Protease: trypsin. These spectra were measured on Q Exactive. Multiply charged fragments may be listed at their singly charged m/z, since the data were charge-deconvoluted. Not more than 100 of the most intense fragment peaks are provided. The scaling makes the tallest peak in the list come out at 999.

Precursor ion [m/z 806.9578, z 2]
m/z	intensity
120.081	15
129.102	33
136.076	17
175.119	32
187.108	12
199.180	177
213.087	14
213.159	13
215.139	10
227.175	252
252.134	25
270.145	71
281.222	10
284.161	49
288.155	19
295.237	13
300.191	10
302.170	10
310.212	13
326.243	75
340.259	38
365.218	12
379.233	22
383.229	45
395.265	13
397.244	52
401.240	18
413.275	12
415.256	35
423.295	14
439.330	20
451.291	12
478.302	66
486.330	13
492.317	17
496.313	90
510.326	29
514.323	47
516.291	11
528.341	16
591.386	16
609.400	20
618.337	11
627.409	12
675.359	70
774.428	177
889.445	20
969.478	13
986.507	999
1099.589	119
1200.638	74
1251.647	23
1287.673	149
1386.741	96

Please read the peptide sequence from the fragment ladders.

Precursor (2+) at m/z 806.9578: neutral mass 1611.901 Da.

From a start of water plus a proton (19.018), the y ions read from the C-terminal end:
y1 175.119: +156.101 = R
y 618.337: +443.218 = unidentified residues
y 675.359: +57.022 = G
y 774.428: +99.069 = V
y 986.507: +212.079 = maybe D + P; order not shown
y 1099.589: +113.082 = L/I
y 1200.638: +101.049 = T
y 1287.673: +87.035 = S
y 1386.741: +99.068 = V
MH+ minus the last y ion: 226.17 = a gap consistent with L/I + L/I

b series read N-terminus first; origin at a proton (1.007):
b2 227.175: +226.168 = a gap consistent with L/I + L/I
b3 326.243: +99.068 = V
b4 413.275: +87.032 = S
b5 514.323: +101.048 = T
b6 627.409: +113.086 = L/I

Partial sequence: <226.168>VSTL<212.079>VG<443.218>R. Each L may be isoleucine.

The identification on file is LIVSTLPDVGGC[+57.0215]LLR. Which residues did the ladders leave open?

LI weighs 226.168, for the gap of 226.168.
PD weighs 212.080, for the gap of 212.079.
GC[+57.0215]LL weighs 443.220, for the gap of 443.218.
The peptide's calculated mass is 1611.902 Da.

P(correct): 0.99
Assignments:
- 175.12: y1 +R
- 618.34: y5
- 675.36: y6 +G
- 774.43: y7 +V
- 986.51: y9 +PD
- 1099.59: y10 +L
- 1200.64: y11 +T
- 1287.67: y12 +S
- 1386.74: y13 +V
- 227.18: b2 +LI
- 326.24: b3 +V
- 413.28: b4 +S
- 514.32: b5 +T
- 627.41: b6 +L
- 969.48: y9-NH3
- 395.27: b4-H2O
- 496.31: b5-H2O
- 609.40: b6-H2O
- 199.18: a2
- 486.33: a5
- 187.11: int. VS
- 213.09: int. PD
- 213.16: int. IV
- 215.14: int. TL
- 270.15: int. VST-H2O
- 284.16: int. STL-H2O
- 288.16: int. VST
- 300.19: int. IVS
- 302.17: int. STL
- 401.24: int. IVST